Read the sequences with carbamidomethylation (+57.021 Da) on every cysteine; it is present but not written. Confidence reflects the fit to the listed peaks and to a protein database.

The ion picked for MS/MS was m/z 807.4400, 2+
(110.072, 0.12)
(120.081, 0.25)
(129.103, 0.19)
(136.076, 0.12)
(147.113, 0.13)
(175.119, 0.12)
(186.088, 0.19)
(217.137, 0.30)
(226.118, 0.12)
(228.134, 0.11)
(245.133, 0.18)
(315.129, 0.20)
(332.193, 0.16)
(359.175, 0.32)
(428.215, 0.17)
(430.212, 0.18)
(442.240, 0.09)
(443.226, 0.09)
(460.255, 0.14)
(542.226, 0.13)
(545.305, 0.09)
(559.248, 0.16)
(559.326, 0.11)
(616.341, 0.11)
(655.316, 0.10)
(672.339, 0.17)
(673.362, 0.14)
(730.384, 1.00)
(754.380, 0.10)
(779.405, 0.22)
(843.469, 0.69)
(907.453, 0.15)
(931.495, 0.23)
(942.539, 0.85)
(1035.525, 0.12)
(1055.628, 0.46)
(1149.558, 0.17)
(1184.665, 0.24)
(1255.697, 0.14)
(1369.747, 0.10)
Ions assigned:
- y1 +K, 147.113
- y3 +NA, 332.193
- y4 +Q, 460.255
- y5 +V, 559.326
- y6 +N, 673.362
- y7 +G, 730.384
- y8 +L, 843.469
- y9 +V, 942.539
- y10 +I, 1055.628
- y11 +E, 1184.665
- y12 +A, 1255.697
- y13 +N, 1369.747
- b2 +ML, 245.133
- b3 +N, 359.175
- b4 +A, 430.212
- b5 +E, 559.248
- b6 +I, 672.339
- y1-H2O, 129.103
- y4-H2O, 442.240
- y4-NH3, 443.226
- b5-NH3, 542.226
- b6-NH3, 655.316
- b7-NH3, 754.380
- a2, 217.137
- internal-NA, 186.088
- internal-LN, 228.134
- internal-NAE, 315.129
- internal-LNAE, 428.215
Top candidate: MLNAEIVLGNVQNAK [almost certain, 99%]
Mods: none; Calculated mass: 1612.8607 Da; Precursor mass error: +3.0 ppm; Explained intensity: 79%; Order taken from the database: M1-L2, N13-A14

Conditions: Taxon: Homo sapiens. The data were collected using HCD fragmentation.